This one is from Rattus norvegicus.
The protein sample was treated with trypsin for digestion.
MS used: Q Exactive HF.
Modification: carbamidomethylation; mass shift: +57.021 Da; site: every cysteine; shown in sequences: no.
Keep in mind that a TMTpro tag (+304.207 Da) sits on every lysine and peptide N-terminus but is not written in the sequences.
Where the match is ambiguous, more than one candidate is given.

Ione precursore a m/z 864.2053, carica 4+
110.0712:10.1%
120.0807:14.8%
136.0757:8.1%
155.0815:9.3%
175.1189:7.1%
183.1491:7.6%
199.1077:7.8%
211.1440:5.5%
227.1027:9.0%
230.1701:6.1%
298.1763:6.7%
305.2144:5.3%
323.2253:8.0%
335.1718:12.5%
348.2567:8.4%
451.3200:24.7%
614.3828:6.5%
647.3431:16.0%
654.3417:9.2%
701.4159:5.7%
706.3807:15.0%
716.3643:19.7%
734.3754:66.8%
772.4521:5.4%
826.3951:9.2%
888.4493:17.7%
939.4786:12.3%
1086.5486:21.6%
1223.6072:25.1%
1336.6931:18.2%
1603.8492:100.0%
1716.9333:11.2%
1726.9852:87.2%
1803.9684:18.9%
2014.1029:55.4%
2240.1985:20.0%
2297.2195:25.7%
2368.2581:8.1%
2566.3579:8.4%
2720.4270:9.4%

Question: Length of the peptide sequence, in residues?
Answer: Length: 32 residues.

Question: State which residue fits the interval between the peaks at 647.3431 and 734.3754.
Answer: The gap equals 87.0323 and corresponds to serine (S), which has a residue mass of 87.0320.

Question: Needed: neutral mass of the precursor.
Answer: 3452.792 Da, the result of (m/z minus 1.00728) times 4.

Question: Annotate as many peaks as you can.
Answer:
  110.0712 Imm-H
  120.0807 Imm-F
  155.0815 internal-PG
  175.1189 y1
  183.1491 internal-PL-CO
  199.1077 internal-PT
  211.1440 internal-PL
  227.1027 internal-PE
  298.1763 internal-PLS
  305.2144 cleaved tag
  647.3431 b6
  706.3807 a7
  716.3643 b7-H2O
  734.3754 b7
  826.3951 y6
  888.4493 b9
  939.4786 y7
  1086.5486 b11
  1223.6072 y9
  1336.6931 y10
  1603.8492 y13
  1716.9333 y14
  1803.9684 y15
  2014.1029 y17
  2240.1985 y19
  2297.2195 y20
  2368.2581 b24
  2566.3579 y23
  2720.4270 y25

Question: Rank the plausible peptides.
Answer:
1. GGGGGGSPGPTAGPEPLSLPGILHFIQHEWAR 0.99

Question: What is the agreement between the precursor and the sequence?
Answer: The calculated m/z equals 864.2051; accordingly, the error equals +0.2 ppm.